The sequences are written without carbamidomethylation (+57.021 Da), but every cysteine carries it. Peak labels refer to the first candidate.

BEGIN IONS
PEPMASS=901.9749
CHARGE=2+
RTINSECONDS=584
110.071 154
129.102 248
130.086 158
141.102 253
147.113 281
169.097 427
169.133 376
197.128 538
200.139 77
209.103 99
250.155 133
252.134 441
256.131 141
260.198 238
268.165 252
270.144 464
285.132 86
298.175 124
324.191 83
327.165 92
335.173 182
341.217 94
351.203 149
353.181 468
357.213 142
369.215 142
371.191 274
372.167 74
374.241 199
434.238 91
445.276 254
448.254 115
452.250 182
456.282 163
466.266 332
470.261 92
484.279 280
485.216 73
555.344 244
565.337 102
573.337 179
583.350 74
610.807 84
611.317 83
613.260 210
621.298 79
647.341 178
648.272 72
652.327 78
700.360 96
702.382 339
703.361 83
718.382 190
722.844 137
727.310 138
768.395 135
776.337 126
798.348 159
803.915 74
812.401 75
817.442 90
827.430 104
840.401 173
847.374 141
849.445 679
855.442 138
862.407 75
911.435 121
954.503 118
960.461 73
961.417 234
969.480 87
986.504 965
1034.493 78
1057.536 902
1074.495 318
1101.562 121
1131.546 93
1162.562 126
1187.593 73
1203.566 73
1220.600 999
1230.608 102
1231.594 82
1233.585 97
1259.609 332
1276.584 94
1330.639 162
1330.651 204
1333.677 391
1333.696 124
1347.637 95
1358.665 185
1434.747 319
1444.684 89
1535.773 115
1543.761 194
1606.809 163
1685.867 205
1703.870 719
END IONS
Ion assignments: 147.113 is y1 +K | 260.198 is y2 +I | 374.241 is y3 +N | 445.276 is y4 +A | 573.337 is y5 +Q | 702.382 is y6 +E | 849.445 is y7 +F | 986.504 is y8 +H | 1057.536 is y9 +A | 1220.600 is y10 +Y | 610.807 is y10²⁺ | 1333.696 is y11 +L | 1434.747 is y12 +T | 1535.773 is y13 +T | 768.395 is y13²⁺ | 1606.809 is y14 +A | 803.915 is y14²⁺ | 1703.870 is y15 +P | 197.128 is b2 +VP | 268.165 is b3 +A | 369.215 is b4 +T | 470.261 is b5 +T | 583.350 is b6 +L | 817.442 is b8 +YA | 954.503 is b9 +H | 1101.562 is b10 +F | 1230.608 is b11 +E | 1358.665 is b12 +Q | 1543.761 is b14 +AN | 129.102 is y1-H2O | 130.086 is y1-NH3 | 357.213 is y3-NH3 | 969.480 is y8-NH3 | 1203.566 is y10-NH3 | 1685.867 is y15-H2O | 250.155 is b3-H2O | 351.203 is b4-H2O | 452.250 is b5-H2O | 565.337 is b6-H2O | 169.133 is a2 | 341.217 is a4 | 141.102 is int(PA-CO) | 169.097 is int(PA) | 209.103 is int(AH) | 252.134 is int(PAT-H2O) | 270.144 is int(PAT) | 285.132 is int(HF) | 371.191 is int(PATT) | 372.167 is int(YAH) | 484.279 is int(PATTL) | 485.216 is int(AHFE) | 647.341 is int(PATTLY) | 110.071 is imm. H
Best match: VPATTLYAHFEQANIK
Probability correct: 99%
Modified residues: none
Theoretical neutral mass: 1801.9363 Da
Matched intensity: 66%
Neutral mass: 1801.935 Da
Order taken from the database: none

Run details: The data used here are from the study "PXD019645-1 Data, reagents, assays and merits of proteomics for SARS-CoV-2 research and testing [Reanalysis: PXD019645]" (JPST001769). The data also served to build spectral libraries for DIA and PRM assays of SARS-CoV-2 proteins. Digest: trypsin. For these measurements the instrument was Orbitrap Fusion Lumos.